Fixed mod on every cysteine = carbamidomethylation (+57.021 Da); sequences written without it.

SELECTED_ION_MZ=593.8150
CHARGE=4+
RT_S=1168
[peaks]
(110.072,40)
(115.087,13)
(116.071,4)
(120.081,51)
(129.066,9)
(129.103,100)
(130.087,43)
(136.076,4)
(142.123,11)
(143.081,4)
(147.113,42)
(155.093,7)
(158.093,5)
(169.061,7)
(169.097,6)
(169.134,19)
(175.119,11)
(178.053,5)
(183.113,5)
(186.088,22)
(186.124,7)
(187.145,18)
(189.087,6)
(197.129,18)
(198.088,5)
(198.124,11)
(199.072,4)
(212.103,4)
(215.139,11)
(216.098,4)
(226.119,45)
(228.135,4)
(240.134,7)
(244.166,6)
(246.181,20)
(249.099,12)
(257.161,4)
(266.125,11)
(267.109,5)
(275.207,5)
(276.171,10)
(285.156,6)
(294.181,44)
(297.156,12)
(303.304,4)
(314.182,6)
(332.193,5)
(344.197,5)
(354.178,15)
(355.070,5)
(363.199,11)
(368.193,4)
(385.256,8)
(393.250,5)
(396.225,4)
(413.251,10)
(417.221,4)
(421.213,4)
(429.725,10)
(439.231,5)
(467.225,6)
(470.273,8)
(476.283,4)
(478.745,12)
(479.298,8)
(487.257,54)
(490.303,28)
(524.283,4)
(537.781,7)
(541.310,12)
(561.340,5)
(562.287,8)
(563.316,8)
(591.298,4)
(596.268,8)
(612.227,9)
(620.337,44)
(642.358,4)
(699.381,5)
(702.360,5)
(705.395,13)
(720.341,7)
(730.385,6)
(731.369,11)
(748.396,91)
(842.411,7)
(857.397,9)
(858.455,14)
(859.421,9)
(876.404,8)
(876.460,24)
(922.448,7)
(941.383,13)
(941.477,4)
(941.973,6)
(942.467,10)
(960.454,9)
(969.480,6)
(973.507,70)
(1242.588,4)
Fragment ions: 147.113 -> y1+, 294.181 -> y2+, 393.250 -> y3+, 197.129 -> y3++, 490.303 -> y4+, 561.340 -> y5+, 705.395 -> y7+, 186.124 -> b2+, 314.182 -> b3+, 413.251 -> b4+, 470.273 -> b5+, 541.310 -> b6+, 642.358 -> b7+, 699.381 -> b8+, 942.467 -> b10+, 941.973 -> b19++, 129.103 -> y1-H2O+, 130.087 -> y1-NH3+, 276.171 -> y2-H2O+, 344.197 -> y7-H2O++, 169.097 -> b2-NH3+, 297.156 -> b3-NH3+, 396.225 -> b4-NH3+, 198.124 -> b4-H2O++, 524.283 -> b6-NH3+, 385.256 -> a4+, 198.088 -> int(GSA-H2O), 216.098 -> int(GSA), 228.135 -> int(VGA), 285.156 -> int(GQV), 120.081 -> immonium F
Best hit: KGQVGATGNEKRPESQGSAPVFK
Assignment confidence: 99%
Competing matches: n/a
Modifications: none; Molecular formula: C101H166N32O34; Theoretical neutral mass: 2371.2244 Da; Error: +2.7 ppm; Share of listed intensity explained: 36%; Backbone bonds with an ion: 14 of 22; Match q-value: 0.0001; Source protein: Myosin light chain kinase, smooth muscle (Mylk, Q6PDN3); Observed mass: 2371.231 Da

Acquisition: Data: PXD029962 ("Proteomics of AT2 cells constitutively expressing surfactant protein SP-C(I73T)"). The sample was taken from Mus musculus. Recorded for this sample: strain: C57BL/6J; material: isolated lung alveolar type 2 cells; genotype: Sftpc I73T knock-in (I73T/CreERT). Enzyme used for proteolysis: trypsin. Instrument: Q Exactive HF; fragmentation: HCD.